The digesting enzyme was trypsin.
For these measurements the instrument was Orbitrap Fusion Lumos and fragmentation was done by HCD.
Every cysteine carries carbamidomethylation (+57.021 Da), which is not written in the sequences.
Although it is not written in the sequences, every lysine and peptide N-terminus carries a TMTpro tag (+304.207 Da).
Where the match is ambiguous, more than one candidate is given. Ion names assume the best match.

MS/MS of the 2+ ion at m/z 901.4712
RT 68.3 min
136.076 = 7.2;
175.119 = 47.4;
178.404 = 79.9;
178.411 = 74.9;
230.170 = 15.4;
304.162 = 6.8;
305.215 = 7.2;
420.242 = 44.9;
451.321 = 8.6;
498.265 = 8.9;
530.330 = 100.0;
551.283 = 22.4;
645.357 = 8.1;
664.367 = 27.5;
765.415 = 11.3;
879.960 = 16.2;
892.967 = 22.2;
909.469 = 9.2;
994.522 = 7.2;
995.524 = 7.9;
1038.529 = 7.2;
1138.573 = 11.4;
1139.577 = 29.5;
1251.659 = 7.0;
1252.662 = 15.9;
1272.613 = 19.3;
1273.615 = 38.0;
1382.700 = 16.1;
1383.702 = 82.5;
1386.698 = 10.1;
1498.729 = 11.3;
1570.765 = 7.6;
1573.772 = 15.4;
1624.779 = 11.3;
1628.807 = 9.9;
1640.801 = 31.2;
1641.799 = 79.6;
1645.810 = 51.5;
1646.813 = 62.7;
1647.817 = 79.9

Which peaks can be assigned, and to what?
y1 +R: 175.119
y2 +E: 304.162
y4 +LI: 530.330
y5 +D: 645.357
y7 +TY: 909.469
y9 +TQ: 1138.573
y10 +L: 1251.659
y11 +M: 1382.700
b1 +D: 420.242
b2 +M: 551.283
b3 +L: 664.367
b4 +T: 765.415
b6 +QT: 994.522
b8 +YD: 1272.613
b7-H2O: 1139.577
immonium Y: 136.076
intact tag: 305.215
b6 13C: 995.524

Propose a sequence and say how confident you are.
- DMLTQTYDLIER	very high

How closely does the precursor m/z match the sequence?
Computed m/z 901.4699, giving +1.4 ppm error.

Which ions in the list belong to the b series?
b1, b2, b3, b4, b6 and b8.